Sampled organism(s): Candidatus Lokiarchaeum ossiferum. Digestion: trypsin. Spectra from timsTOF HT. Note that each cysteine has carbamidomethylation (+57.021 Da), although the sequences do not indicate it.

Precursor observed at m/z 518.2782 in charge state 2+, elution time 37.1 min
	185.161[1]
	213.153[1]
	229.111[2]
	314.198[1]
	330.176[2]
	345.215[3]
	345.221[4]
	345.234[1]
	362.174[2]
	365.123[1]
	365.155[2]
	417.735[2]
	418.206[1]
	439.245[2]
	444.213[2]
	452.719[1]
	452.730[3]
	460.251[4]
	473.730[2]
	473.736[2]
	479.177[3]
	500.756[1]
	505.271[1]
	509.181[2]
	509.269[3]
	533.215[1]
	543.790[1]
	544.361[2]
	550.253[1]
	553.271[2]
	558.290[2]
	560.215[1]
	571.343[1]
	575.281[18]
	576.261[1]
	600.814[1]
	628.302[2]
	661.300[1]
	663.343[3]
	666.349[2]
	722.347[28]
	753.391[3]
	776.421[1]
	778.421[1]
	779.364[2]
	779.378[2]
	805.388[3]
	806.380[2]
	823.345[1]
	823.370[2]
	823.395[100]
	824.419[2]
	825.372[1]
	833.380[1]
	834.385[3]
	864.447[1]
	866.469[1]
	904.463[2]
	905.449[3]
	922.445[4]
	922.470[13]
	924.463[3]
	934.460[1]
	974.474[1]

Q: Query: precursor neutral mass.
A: 1034.542 Da, calculated as (m/z − 1.00728) × 2.

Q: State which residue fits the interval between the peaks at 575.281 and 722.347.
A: The residue mass of phenylalanine (F) is 147.068, which matches the gap of 147.066.

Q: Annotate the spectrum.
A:
- y3, 345.221
- y4, 460.251
- y5, 575.281
- y6, 722.347
- y7, 823.395
- y8, 922.470
- y7-H2O, 805.388
- y7-NH3, 806.380
- y8-H2O, 904.463
- y8-NH3, 905.449
- y8-H2O^2+, 452.730
- b5-H2O, 558.290
- prec-H2O^2+, 509.269
- internal-TFDD, 479.177

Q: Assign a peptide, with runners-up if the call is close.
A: IVTFDDVAR [confident]

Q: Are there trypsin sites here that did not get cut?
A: It has none.

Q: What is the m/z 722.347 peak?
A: The peak at m/z 722.347 is assigned to y6, which represents the last 6 residues (FDDVAR), charge 1+.

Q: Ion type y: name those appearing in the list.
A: y3, y4, y5, y6, y7 and y8.

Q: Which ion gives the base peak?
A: The peak at m/z 823.395 belongs to y7, i.e. the last 7 residues (TFDDVAR), charge 1+.